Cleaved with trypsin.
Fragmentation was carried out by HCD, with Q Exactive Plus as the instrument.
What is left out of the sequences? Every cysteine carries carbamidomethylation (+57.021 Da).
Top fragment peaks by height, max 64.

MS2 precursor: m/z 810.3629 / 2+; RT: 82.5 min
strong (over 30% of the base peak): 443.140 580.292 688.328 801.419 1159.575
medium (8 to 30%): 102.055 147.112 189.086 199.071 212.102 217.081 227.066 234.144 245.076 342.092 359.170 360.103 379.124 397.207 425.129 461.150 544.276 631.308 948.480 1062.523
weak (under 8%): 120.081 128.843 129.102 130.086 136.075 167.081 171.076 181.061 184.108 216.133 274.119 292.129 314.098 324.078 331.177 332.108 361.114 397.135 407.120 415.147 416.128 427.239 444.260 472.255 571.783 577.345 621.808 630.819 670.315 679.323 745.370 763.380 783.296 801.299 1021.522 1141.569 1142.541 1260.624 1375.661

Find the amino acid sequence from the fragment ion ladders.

In neutral form, the 2+ precursor at m/z 810.3629 has a mass of 1618.711 Da.

Starting from water plus a proton (19.018), the y series reads from the C-terminus:
y1 147.112: +128.094 = K
y2 234.144: +87.032 = S
y3 397.207: +163.063 = Y
y4 544.276: +147.069 = F
y5 631.308: +87.032 = S
y6 688.328: +57.020 = G
y7 801.419: +113.091 = L/I
y8 948.480: +147.061 = F
y9 1062.523: +114.043 = N
y10 1159.575: +97.052 = P
y11 1260.624: +101.049 = T
y12 1375.661: +115.037 = D
Mass difference, last y ion to MH+: 244.06 = possibly D + E (order not shown)

With a proton (1.007) as the starting point, the b ladder from the N-terminus reads:
b2 245.076: +244.069 = possibly D + E, or M(+15.99) + P (order not shown)
b3 360.103: +115.027 = D
b4 461.150: +101.047 = T

Combined: {244.069}DTPNFLGSFYSK. These steps give only the mass of each gap. Mass does not tell L from I, so L stands for either.

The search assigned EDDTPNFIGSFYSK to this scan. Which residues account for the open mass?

244.069 = ED (calculated 244.070)
Total: 1618.715 Da calculated, 1618.711 Da from the precursor.

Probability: 0.99
Labelled peaks: {"147.112": "y1", "234.144": "y2", "397.207": "y3", "544.276": "y4", "631.308": "y5", "688.328": "y6", "801.419": "y7", "948.480": "y8", "1062.523": "y9", "1159.575": "y10", "580.292": "y10^2+", "1260.624": "y11", "630.819": "y11^2+", "1375.661": "y12", "245.076": "b2", "360.103": "b3", "461.150": "b4", "129.102": "y1-H2O", "130.086": "y1-NH3", "216.133": "y2-H2O", "670.315": "y6-H2O", "1141.569": "y10-H2O", "1142.541": "y10-NH3", "571.783": "y10-NH3^2+", "621.808": "y11-H2O^2+", "679.323": "y12-H2O^2+", "227.066": "b2-H2O", "342.092": "b3-H2O", "443.140": "b4-H2O", "801.299": "b7-H2O", "102.055": "a1", "217.081": "a2", "332.108": "a3", "184.108": "internal PN-CO", "212.102": "internal PN", "274.119": "internal GSF-H2O", "292.129": "internal GSF", "359.170": "internal PNF", "472.255": "internal PNFI", "120.081": "imm(F)", "136.075": "imm(Y)"}